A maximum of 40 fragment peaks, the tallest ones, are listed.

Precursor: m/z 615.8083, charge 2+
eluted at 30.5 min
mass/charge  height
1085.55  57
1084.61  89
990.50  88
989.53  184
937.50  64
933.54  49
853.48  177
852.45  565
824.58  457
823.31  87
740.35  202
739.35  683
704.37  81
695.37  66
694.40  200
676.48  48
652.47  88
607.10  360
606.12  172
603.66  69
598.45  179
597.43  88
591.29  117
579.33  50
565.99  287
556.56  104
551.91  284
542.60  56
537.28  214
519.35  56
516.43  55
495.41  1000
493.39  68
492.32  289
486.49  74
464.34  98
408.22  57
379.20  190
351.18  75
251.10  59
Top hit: GAIHLSDENFK
Chance of being right: 0.99
Mass error: -1.6 ppm | Intensity explained: 74% | Cleavages seen: 8 of 10
Labelled peaks: 408.22 y3, 537.28 y4, 652.47 y5, 739.35 y6, 852.45 y7, 989.53 y8, 495.41 y8 2+, 551.91 y9 2+, 379.20 b4, 492.32 b5, 579.33 b6, 694.40 b7, 823.31 b8, 937.50 b9, 519.35 y4-H2O, 676.48 b7-H2O, 351.18 a4, 464.34 a5, 1084.61 b10 or y9-H2O, 607.10 parent-H2O 2+, 493.39 b5 M+1, 695.37 b7 M+1, 740.35 y6 M+1, 853.48 y7 M+1, 990.50 y8 M+1

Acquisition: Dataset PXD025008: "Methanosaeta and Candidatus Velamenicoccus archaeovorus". Recorded for this sample: run type: fraction series; organism: Methanosaeta and Candidatus Velamenicoccus archaeovorus (enrichment culture); material: cells; medium: methanogenic medium with limonene as carbon source; fraction: gel slice 10. Protein digestion was performed with trypsin. For these measurements the instrument was LTQ Orbitrap Velos and fragmentation was done by CID. Low-resolution MS/MS; allow 0.5 m/z on fragment masses.